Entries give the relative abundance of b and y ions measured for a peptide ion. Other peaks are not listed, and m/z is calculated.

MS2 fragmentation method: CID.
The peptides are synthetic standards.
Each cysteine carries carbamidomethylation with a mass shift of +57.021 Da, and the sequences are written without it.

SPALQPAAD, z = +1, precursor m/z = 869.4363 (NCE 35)
#1 256.129	50 b3
#2 276.119	10 y3
#3 369.213	130 b4
#4 373.172	290 y4
#5 497.272	889 b5
#6 501.230	140 y5
#7 594.325	40 b6
#8 614.314	60 y6
#9 665.362	170 b7
#10 685.352	60 y7
#11 736.399	999 b8
#12 782.404	110 y8

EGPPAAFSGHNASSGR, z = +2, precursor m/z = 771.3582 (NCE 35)
#1 319.172	30 y3
#2 406.204	100 y4
#3 452.214	30 b5
#4 477.242	60 y5
#5 523.251	40 b6
#6 545.755	40 y11++
#7 591.284	120 y6
#8 629.800	30 y13++
#9 670.320	70 b7
#10 678.326	999 y14++
#11 706.837	270 y15++
#12 728.343	80 y7
#13 757.352	20 b8
#14 785.365	160 y8
#15 814.373	20 b9
#16 872.397	340 y9
#17 951.432	50 b10
#18 1019.465	400 y10
#19 1065.475	30 b11
#20 1090.502	240 y11
#21 1136.512	40 b12
#22 1161.540	50 y12
#23 1223.544	20 b13
#24 1258.592	100 y13

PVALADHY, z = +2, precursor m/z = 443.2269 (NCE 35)
#1 182.081	70 y1
#2 197.128	300 b2
#3 268.166	150 b3
#4 319.140	50 y2
#5 352.690	250 b7++
#6 381.250	80 b4
#7 434.167	220 y3
#8 452.287	10 b5
#9 505.204	160 y4
#10 567.314	60 b6
#11 618.288	170 y5
#12 689.325	999 y6
#13 704.373	40 b7
#14 788.394	80 y7

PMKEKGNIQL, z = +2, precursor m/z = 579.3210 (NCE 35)
#1 229.101	70 b2
#2 260.160	70 y2
#3 357.195	60 b3
#4 373.245	30 y3
#5 449.744	70 b8++
#6 465.274	90 y8++
#7 486.238	100 b4
#8 487.287	50 y4
#9 513.774	999 b9++
#10 530.795	90 y9++
#11 544.309	50 y5
#12 614.333	60 b5
#13 671.354	20 b6
#14 672.404	70 y6
#15 785.397	60 b7
#16 801.446	140 y7
#17 898.482	230 b8
#18 929.541	230 y8
#19 1026.540	10 b9
#20 1060.582	30 y9

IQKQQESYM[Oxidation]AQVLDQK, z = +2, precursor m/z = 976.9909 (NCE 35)
#1 275.171	57 y2
#2 370.245	57 b3
#3 390.198	143 y3
#4 498.303	171 b4
#5 503.282	285 y4
#6 599.792	29 y10++
#7 602.351	285 y5
#8 626.362	86 b5
#9 725.853	57 b12++
#10 728.343	57 y12++
#11 730.409	114 y6
#12 755.405	257 b6
#13 782.395	57 b13++
#14 801.446	285 y7
#15 839.909	86 b14++
#16 842.437	114 b7
#17 856.420	999 y14++
#18 903.938	86 b15++
#19 920.449	86 y15++
#20 948.482	200 y8
#21 1005.500	114 b8
#22 1111.545	200 y9
#23 1152.535	114 b9
#24 1198.577	514 y10
#25 1223.573	114 b10
#26 1327.620	285 y11
#27 1351.631	171 b11
#28 1450.699	257 b12
#29 1455.678	200 y12
#30 1563.784	200 b13
#31 1583.737	143 y13
#32 1678.811	828 b14

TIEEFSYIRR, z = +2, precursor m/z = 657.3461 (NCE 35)
#1 215.139	111 b2
#2 331.220	44 y2
#3 344.182	89 b3
#4 347.703	44 y5++
#5 421.238	821 y6++
#6 444.304	67 y3
#7 473.224	111 b4
#8 485.759	999 y7++
#9 550.280	355 y8++
#10 570.290	22 b9++
#11 607.367	244 y4
#12 620.293	111 b5
#13 694.399	155 y5
#14 841.468	133 y6
#15 970.510	44 y7
#16 1099.553	67 y8
#17 1139.573	444 b9

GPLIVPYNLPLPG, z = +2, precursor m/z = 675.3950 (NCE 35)
#1 268.166	30 b3
#2 381.250	140 b4
#3 383.229	100 y4
#4 480.318	599 b5
#5 496.313	50 y5
#6 577.371	20 b6
#7 610.356	80 y6
#8 740.434	40 b7
#9 773.419	20 y7
#10 854.477	50 b8
#11 870.472	999 y8
#12 967.561	160 b9
#13 969.540	320 y9
#14 1082.625	20 y10
#15 1177.698	480 b11

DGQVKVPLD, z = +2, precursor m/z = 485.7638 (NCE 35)
#1 173.056	43 b2
#2 247.129	43 y2
#3 301.114	434 b3
#4 344.182	999 y3
#5 362.703	391 b7++
#6 400.183	999 b4
#7 419.245	391 b8++
#8 428.250	261 y8++
#9 443.250	391 y4
#10 528.278	261 b5
#11 571.345	956 y5
#12 627.346	999 b6
#13 670.413	956 y6
#14 724.399	43 b7
#15 837.483	434 b8

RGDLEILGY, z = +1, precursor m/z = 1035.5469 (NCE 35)
#1 329.157	689 b3
#2 352.187	20 y3
#3 442.241	180 b4
#4 465.271	10 y4
#5 571.283	999 b5
#6 684.367	320 b6
#7 707.397	10 y6
#8 797.452	470 b7
#9 854.473	739 b8
#10 879.446	20 y8

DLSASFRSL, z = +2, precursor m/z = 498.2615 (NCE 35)
#1 219.134	110 y2
#2 229.118	340 b2
#3 316.150	190 b3
#4 375.235	230 y3
#5 384.206	170 y7++
#6 387.187	110 b4
#7 432.714	280 b8++
#8 440.748	30 y8++
#9 474.219	270 b5
#10 522.303	300 y4
#11 609.336	609 y5
#12 621.288	50 b6
#13 680.373	390 y6
#14 767.405	999 y7
#15 777.389	200 b7
#16 864.421	110 b8